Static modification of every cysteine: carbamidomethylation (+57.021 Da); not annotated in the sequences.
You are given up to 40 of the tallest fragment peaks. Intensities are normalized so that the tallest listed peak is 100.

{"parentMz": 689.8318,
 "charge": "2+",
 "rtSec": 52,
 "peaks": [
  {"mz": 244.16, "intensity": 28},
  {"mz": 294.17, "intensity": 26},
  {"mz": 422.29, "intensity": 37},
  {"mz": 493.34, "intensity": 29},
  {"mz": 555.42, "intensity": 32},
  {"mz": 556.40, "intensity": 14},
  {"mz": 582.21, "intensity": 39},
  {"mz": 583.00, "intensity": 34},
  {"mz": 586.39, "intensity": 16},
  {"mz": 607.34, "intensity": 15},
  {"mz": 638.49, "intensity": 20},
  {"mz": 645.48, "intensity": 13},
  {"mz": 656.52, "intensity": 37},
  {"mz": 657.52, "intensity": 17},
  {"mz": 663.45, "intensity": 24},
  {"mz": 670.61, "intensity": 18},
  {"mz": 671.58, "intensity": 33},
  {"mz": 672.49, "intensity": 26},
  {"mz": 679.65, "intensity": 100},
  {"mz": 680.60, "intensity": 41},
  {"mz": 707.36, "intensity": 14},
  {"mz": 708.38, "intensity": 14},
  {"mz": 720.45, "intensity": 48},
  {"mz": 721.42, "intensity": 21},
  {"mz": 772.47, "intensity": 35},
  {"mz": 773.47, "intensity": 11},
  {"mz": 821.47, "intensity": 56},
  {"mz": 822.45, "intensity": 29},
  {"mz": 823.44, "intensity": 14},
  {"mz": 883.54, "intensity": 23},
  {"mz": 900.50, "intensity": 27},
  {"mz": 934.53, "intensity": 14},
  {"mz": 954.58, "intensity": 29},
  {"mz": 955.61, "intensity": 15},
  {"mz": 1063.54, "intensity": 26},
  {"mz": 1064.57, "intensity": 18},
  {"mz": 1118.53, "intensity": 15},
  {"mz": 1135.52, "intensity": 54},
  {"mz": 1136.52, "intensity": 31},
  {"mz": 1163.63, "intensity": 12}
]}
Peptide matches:
1. TDVYQWENVPK: 0.99
Modified residues: none; Chemical formula: C63H91N15O20; Theoretical neutral mass: 1377.6565 Da; Error: -5.4 ppm; Bonds covered: 6 of 10; Order not fixed by the main ion series: T1-D2, E7-V9, P10-K11
What each peak is: 244.16: y(2), 582.21: y(9)++, 586.39: y(5), 607.34: b(5), 772.47: y(6), 773.47: y(6) 13C, 883.54: y(7)-NH3, 900.50: y(7), 1063.54: y(8), 1064.57: y(8) 13C, 1118.53: b(9)-NH3, 1135.52: b(9), 1136.52: b(9) 13C

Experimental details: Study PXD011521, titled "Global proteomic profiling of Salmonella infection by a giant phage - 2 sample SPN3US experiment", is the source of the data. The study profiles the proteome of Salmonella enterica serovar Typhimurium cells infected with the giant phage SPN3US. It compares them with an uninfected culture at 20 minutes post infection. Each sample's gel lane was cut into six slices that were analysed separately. Protein cleavage by trypsin. Mass spectrometer: LTQ Orbitrap Velos. Fragment tolerance: 0.5 m/z.